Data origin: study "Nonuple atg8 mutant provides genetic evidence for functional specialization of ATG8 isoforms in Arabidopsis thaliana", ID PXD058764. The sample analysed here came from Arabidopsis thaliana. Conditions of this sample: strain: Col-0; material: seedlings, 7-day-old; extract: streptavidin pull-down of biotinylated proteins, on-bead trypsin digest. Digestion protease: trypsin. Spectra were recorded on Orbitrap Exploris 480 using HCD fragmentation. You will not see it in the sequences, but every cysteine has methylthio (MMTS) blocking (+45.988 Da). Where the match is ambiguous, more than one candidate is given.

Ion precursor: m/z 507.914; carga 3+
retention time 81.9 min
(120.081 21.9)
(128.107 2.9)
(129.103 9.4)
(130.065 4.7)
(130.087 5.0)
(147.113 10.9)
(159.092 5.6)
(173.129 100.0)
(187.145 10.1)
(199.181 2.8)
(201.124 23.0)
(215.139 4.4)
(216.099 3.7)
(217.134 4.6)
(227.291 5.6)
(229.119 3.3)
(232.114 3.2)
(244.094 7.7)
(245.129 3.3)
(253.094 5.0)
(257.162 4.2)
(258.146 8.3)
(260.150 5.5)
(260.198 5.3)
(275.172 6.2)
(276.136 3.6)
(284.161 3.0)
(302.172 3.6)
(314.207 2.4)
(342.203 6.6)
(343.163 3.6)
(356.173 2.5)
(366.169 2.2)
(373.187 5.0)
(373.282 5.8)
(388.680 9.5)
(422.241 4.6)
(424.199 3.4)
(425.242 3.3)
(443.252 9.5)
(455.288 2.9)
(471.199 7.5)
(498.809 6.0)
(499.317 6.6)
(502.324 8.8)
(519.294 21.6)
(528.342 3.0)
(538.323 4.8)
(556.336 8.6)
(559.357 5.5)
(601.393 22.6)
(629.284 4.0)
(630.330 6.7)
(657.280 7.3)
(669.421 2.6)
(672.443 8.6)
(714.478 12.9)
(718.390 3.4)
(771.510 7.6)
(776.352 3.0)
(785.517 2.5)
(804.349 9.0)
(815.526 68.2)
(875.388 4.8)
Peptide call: AFHDWFAQPFQK
Confidence: 99%
Modifications: none
Elemental formula: C75H96N18O17
Explained intensity: 27%
Bond coverage: 9 of 11
Measured neutral mass: 1520.720 Da
Stretches of unproven order: A1-H3
Fragment ions: y1 +K = 147.113, y2 +Q = 275.172, y3 +F = 422.241, y4 +P = 519.294, y4(2+) = 260.150, y6 +AQ = 718.390, b3 +AFH = 356.173, b4 +D = 471.199, b5 +W = 657.280, b6 +F = 804.349, b7 +A = 875.388, y1-H2O = 129.103, y1-NH3 = 130.087, y2-H2O = 257.162, y2-NH3 = 258.146, y5-NH3 = 630.330, a5 = 629.284, a6 = 776.352, int(QPF) = 373.187, imm. F = 120.081, imm. W = 159.092